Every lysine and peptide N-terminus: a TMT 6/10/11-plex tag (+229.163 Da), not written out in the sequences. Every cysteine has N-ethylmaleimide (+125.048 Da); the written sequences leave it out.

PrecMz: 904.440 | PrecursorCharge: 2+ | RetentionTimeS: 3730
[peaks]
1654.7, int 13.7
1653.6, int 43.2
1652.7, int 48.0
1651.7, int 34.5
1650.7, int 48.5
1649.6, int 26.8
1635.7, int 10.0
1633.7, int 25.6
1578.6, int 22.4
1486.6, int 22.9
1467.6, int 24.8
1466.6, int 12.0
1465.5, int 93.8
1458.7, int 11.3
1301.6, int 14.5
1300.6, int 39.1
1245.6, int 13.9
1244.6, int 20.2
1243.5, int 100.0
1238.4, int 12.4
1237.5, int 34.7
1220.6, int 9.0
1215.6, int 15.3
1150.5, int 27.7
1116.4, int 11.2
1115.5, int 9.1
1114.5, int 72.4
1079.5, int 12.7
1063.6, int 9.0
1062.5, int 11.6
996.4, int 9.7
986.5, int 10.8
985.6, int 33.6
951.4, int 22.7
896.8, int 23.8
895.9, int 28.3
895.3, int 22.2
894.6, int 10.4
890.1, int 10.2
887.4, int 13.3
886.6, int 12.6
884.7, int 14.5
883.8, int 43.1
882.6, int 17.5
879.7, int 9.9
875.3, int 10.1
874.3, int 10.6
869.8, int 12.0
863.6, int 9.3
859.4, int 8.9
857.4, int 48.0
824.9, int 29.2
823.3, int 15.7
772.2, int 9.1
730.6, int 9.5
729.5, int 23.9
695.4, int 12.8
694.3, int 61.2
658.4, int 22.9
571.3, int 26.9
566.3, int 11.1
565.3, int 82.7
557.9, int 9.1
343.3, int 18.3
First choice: LCSAQQEEGWFR (very strong)
Mods: only the fixed ones
Share of listed intensity explained: 62%
Cleavages seen: 11 of 11
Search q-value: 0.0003
From protein: Ras GTPase-activating protein 4 (Rasa4, Q6PFQ7)
Fragment annotation:
1243.5: b(8)
1465.5: y(11)
565.3: y(4)
1114.5: b(7)
694.3: y(5)
857.4: b(5)
1300.6: b(9)
1237.5: y(10)
985.6: b(6)
1150.5: y(9)
571.3: b(2)
1633.7: b(11)
729.5: b(4)
658.4: b(3)
1486.6: b(10)
951.4: y(7)
895.3: precursor-H2O++
1244.6: b(8) isotope
343.3: b(1)
823.3: y(6)
1215.6: a(8)
1301.6: b(9) isotope
695.4: y(5) isotope
1079.5: y(8)
1238.4: y(10) isotope
1466.6: y(11) isotope
1062.5: y(8)-NH3
1458.7: a(10)
566.3: y(4) isotope
986.5: b(6) isotope
730.6: b(4) isotope
1115.5: b(7) isotope
1063.6: y(8)-NH3 isotope

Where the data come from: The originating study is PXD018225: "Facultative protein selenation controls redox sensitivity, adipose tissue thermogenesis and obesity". Organism(s): Mus musculus. The proteins had been digested by trypsin. MS/MS on LTQ Orbitrap Velos, fragmentation by CID. Expect fragment mass errors of up to 0.5 m/z.